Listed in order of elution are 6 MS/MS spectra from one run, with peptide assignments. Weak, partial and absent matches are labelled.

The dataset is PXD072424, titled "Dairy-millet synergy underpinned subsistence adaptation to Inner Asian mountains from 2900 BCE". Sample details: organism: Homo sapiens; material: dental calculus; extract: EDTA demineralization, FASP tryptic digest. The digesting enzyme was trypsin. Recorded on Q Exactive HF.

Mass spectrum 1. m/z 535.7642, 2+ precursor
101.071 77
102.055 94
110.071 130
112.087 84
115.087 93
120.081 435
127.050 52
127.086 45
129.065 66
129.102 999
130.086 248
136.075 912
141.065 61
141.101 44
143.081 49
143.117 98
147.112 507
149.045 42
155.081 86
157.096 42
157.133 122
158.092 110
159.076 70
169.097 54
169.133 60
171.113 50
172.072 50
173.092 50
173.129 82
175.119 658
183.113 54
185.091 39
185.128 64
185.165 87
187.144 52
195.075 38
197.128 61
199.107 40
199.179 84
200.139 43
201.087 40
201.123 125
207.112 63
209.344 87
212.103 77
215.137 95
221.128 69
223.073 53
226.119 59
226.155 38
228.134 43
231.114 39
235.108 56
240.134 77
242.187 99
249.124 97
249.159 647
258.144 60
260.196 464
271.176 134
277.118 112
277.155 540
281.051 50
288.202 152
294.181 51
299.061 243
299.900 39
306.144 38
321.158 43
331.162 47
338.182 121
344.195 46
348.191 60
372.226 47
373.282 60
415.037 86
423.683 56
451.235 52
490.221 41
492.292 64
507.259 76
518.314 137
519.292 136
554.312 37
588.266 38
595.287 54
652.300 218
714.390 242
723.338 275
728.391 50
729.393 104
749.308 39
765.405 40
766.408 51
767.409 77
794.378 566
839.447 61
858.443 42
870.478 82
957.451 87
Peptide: none found

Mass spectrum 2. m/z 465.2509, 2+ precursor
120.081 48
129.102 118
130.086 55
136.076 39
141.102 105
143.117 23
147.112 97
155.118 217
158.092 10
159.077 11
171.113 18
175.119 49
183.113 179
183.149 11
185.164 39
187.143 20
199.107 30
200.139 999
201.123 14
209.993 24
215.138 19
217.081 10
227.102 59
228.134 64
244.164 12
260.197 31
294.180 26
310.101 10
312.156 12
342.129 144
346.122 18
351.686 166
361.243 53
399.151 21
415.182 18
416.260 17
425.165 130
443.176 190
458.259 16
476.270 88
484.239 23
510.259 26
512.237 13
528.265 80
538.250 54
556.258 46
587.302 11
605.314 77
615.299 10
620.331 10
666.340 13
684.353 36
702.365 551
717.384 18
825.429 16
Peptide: none found

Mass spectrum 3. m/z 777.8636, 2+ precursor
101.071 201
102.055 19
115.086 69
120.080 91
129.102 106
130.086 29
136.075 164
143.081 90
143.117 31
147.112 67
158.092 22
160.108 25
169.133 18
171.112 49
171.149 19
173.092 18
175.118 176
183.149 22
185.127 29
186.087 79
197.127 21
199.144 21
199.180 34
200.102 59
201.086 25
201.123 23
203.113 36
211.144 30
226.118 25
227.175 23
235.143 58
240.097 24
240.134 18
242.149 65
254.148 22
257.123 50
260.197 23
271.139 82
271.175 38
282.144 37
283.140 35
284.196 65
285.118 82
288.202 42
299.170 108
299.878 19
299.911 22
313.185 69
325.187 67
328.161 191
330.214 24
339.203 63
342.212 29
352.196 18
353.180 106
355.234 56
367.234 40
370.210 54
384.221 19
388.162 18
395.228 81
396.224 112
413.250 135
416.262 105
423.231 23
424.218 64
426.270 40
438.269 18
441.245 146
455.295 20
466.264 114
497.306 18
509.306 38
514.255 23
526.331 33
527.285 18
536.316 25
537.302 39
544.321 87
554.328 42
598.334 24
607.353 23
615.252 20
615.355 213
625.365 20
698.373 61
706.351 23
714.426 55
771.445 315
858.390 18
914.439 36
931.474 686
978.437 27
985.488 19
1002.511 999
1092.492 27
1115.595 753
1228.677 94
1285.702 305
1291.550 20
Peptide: no confident match

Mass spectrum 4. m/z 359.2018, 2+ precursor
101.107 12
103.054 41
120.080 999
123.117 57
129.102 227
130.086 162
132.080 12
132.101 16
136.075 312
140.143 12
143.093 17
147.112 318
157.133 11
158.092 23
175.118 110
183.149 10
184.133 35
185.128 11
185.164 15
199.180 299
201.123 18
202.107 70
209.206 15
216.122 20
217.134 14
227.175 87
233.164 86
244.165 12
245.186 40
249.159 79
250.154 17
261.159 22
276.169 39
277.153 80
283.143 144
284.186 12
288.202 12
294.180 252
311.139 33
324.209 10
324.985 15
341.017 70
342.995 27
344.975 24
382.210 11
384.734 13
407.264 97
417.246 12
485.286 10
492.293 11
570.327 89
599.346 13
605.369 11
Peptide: unidentified

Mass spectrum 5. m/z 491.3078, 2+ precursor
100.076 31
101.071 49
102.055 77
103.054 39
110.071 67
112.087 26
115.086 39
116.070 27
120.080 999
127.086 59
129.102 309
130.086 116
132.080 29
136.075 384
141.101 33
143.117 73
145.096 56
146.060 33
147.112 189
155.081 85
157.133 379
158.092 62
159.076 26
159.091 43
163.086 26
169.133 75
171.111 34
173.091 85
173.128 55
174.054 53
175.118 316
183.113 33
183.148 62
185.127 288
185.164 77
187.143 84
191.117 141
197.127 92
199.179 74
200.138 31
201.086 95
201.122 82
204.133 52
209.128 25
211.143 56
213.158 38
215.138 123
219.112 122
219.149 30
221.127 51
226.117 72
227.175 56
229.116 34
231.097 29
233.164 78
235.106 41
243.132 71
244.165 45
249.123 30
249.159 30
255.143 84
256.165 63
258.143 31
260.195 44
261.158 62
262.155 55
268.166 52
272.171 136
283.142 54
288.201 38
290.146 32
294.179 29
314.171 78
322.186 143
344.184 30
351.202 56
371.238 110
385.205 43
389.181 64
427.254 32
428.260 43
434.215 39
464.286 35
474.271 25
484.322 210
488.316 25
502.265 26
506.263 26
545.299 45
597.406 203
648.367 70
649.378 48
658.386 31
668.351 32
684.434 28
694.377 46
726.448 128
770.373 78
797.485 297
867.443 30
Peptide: ALAELLVPR
Chance of being right: 0.98
Modified residues: none; Matched intensity: 29%
Peak annotations: y1 at 175.118, y2 at 272.171, y3 at 371.238, y4 at 484.322, y5 at 597.406, y6 at 726.448, y7 at 797.485, b2 at 185.127, b3 at 256.165, b4 at 385.205, y1-NH3 at 158.092, y2-NH3 at 255.143, a2 at 157.133, int. LAE at 314.171, int. LAEL at 427.254, immonium E at 102.055, immonium R-NH3 at 112.087

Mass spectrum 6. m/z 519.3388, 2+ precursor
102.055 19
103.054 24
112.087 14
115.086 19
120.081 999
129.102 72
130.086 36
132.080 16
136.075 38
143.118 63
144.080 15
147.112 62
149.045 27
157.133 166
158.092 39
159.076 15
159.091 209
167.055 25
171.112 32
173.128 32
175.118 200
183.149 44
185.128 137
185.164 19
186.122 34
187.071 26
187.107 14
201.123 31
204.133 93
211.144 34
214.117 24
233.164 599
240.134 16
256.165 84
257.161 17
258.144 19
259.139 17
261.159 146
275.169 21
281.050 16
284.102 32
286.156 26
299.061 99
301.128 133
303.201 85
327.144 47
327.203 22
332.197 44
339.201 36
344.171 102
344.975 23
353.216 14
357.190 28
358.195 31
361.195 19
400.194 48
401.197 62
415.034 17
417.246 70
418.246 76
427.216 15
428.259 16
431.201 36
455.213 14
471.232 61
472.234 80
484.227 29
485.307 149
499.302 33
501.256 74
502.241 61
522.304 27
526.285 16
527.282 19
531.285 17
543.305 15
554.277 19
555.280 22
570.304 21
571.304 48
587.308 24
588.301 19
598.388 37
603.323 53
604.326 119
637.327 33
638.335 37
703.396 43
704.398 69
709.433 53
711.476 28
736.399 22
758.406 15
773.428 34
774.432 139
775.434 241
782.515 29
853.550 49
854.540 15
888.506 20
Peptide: ALAALLPLQK
Chance of being right: 0.90
Modified residues: none; Matched intensity: 15%
Peak annotations: y1 at 147.112, y2 at 275.169, y4 at 485.307, y5 at 598.388, y6 at 711.476, y7 at 782.515, y8 at 853.550, b2 at 185.128, b3 at 256.165, b4 at 327.203, y1-H2O at 129.102, y1-NH3 at 130.086, y2-H2O at 257.161, y2-NH3 at 258.144, a2 at 157.133